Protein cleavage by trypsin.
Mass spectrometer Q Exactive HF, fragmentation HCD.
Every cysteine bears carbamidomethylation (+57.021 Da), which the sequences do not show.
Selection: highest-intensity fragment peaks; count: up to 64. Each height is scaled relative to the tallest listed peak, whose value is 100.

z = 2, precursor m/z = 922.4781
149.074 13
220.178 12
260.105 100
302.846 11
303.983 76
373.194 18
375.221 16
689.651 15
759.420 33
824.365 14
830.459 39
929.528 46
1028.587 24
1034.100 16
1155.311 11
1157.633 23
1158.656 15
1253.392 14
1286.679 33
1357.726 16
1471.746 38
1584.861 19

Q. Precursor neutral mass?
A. Take the m/z, subtract 1.00728, multiply what remains by 2, and you get 1842.942 Da.

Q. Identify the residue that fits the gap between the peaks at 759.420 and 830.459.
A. Gap: 71.039 | Match: alanine (A) | Residue mass: 71.037

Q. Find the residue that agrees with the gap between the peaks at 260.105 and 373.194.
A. It works out to 113.089, which fits leucine or isoleucine (L/I) (residue mass 113.084).

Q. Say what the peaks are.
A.
b2 260.11
b3 373.19
y3 375.22
y7 759.42
y8 830.46
y9 929.53
y10 1028.59
y11 1157.63
y12 1286.68
y13 1357.73
y14 1471.75
y15 1584.86

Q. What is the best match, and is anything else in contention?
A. MQINAEEVVAGDLVEVK (99%)

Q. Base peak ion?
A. Peak m/z 260.105 -> b2: the first 2 residues (MQ), charge 1+.

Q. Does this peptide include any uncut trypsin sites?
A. No missed sites.

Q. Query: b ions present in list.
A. b2 and b3.